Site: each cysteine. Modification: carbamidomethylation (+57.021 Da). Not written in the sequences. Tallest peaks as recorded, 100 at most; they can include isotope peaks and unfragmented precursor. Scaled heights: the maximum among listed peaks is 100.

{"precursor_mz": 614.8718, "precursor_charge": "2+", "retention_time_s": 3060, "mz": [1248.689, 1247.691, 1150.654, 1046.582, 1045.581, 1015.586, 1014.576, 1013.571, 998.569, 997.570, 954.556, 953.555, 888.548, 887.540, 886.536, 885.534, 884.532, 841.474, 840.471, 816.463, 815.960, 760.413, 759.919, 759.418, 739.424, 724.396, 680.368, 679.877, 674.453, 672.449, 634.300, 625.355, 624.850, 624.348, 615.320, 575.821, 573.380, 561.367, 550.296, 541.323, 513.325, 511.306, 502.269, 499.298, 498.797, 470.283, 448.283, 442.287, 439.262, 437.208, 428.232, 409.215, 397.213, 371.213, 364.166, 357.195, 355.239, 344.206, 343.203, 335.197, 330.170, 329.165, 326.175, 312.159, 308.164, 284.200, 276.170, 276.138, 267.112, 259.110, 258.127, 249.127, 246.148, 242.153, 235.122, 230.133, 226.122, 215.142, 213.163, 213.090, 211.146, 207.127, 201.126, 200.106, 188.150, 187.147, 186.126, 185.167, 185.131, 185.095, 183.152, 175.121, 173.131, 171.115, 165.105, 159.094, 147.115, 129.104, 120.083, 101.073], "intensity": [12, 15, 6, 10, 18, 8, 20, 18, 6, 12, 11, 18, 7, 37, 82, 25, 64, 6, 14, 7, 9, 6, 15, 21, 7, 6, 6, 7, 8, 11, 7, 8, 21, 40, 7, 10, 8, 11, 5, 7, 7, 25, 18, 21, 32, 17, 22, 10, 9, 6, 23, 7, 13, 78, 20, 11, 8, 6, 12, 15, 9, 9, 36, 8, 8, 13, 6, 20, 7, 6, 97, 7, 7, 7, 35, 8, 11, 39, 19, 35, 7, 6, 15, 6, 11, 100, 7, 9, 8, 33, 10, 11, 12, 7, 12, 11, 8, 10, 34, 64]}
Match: TLQPDLILSTK - 0.99
Mass error: +17.6 ppm
Intensity explained: 31%
Source protein: High-affinity heme uptake system protein IsdE (isdE, A0AAW8RE61)
Position in protein: 90-100
Taxon: Carnobacterium divergens
Neutral mass: 1227.729 Da
Assigned peaks:
101.07  Q immonium
129.10  y1-H2O
147.12  y1
187.15  a2
188.15  a2 isotope
215.14  b2
326.18  b3-NH3
335.20  y3
343.20  b3
344.21  b3 isotope
439.26  int PDLI
448.28  y4
498.80  y9-H2O++
499.30  y9-H2O++ isotope
561.37  y5
674.45  y6
886.54  y8
887.54  y8 isotope
888.55  y8 2nd isotope
997.57  y9-NH3
998.57  y9-NH3 isotope
Probable second peptide in the scan: FQLTDIPAAPR (2+), giving y1 175.12, b2 276.14, y5 511.31, y7 739.42, y8 840.47, y9 953.56

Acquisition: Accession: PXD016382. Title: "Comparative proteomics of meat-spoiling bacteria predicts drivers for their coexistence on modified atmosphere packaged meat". The sample: material: bacterial cells; medium: meat simulation medium; time: exponential growth phase. Digestion of the proteins employed trypsin. The spectra come from Q Exactive HF-X, and fragmentation was by HCD.